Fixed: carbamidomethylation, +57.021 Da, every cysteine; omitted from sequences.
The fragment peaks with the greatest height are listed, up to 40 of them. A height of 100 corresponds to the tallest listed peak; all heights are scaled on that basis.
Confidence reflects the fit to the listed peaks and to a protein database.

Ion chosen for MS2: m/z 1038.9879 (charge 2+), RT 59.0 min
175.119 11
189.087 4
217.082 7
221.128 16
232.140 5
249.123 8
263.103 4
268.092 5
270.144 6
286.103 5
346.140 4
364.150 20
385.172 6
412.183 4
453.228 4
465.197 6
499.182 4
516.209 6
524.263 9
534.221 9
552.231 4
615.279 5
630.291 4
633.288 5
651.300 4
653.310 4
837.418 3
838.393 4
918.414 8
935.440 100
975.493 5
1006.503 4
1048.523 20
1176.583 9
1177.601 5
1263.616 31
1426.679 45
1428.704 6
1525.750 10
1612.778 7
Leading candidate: TFDTSVYSQLPGQEAFMR
Conf.: very high, 99%
Mods: none; Elemental formula: C92H137N23O30S; Precursor mass error: -0.5 ppm; Intensity explained: 85%; Precursor neutral mass: 2075.961 Da
Assignments: 175.119: y1; 189.087: internal TS; 217.082: internal DT; 221.128: a2; 249.123: b2; 263.103: internal FD; 346.140: b3-H2O; 364.150: b3; 412.183: internal PGQE; 453.228: y3; 465.197: b4; 524.263: y4; 534.221: b5-H2O; 552.231: b5; 630.291: internal PGQEAF; 633.288: b6-H2O; 651.300: b6; 653.310: y5; 838.393: y7; 918.414: y8-NH3; 935.440: y8; 1048.523: y9; 1176.583: y10; 1263.616: y11; 1426.679: y12; 1525.750: y13; 1612.778: y14

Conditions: The origin of the sample is Homo sapiens. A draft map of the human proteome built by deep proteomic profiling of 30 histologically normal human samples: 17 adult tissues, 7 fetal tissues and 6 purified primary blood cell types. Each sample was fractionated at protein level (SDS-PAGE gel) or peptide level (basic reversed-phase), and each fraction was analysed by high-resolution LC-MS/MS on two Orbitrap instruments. For these spectra the fragmentation method was HCD.